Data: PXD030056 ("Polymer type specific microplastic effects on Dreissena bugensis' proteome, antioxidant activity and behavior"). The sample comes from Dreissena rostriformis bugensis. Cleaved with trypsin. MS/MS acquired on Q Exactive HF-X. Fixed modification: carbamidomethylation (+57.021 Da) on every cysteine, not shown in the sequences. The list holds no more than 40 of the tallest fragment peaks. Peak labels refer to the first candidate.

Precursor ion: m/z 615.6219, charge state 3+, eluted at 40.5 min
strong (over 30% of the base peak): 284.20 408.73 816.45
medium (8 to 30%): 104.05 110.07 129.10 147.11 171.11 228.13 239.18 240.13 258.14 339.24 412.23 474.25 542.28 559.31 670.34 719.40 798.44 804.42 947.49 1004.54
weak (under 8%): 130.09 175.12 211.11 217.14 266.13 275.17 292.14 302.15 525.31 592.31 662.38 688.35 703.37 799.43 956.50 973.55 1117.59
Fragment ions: y1 175.12; y9 956.50; y11^2+ 592.31; imm. M 104.05
Top hit: EQM[Oxidation]EQARPAEQLEGGR
Match confidence: tentative
Runners-up: QVEEFATFGDMSDIQK, speculative
Another sequence also explains some of the peaks.
Likely also present: IGIMPGHIHQK (2+, m/z 615.84): y1 147.11; b2 171.11; y2 275.17; b3 284.20; y3 412.23; y4 525.31; y5 662.38; y6 719.40; y7 816.45; y8 947.49; y10 1117.59